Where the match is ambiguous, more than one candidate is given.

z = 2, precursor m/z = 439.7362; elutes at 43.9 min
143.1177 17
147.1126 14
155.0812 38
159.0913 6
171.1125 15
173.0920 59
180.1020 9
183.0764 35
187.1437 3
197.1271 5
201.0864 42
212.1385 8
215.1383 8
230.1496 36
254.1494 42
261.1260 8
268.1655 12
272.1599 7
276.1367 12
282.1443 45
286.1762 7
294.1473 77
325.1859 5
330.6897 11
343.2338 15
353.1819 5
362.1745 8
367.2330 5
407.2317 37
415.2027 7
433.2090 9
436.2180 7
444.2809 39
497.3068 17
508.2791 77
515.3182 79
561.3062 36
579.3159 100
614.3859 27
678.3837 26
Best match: EAVATIM[Oxidation]K - 99%
PTMs: oxidation on M7
Calculated monoisotopic mass: 877.4579 Da
Backbone bonds with an ion: 6 of 7
Protein match: Large ribosomal subunit protein bL17 (rplQ, Q6MJ37)
Residues: 75-82
Fragment matches: 143.1177 int(AV-CO), 147.1126 y1, 171.1125 int(AV), 173.0920 a2, 183.0764 b2-H2O, 187.1437 int(TI-CO), 197.1271 int(TI-H2O), 201.0864 b2, 215.1383 int(TI), 230.1496 y2-CH4SO, 261.1260 int(IM[Oxidation]), 268.1655 int(ATI-H2O), 272.1599 a3, 276.1367 y2-H2O, 282.1443 b3-H2O, 286.1762 int(ATI), 294.1473 y2, 330.6897 y6-H2O++, 343.2338 y3-CH4SO, 353.1819 b4-H2O, 362.1745 int(TIM[Oxidation]), 407.2317 y3, 433.2090 int(ATIM[Oxidation]), 444.2809 y4-CH4SO, 508.2791 y4, 515.3182 y5-CH4SO, 561.3062 y5-H2O, 579.3159 y5, 614.3859 y6-CH4SO, 678.3837 y6

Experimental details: Sample details: organism: Bdellovibrio bacteriovorus; material: cells; extract: whole cell extract; method: Q Exactive, HCD, 120 min gradient. The digesting enzyme was trypsin. The experiment used HCD for fragmentation.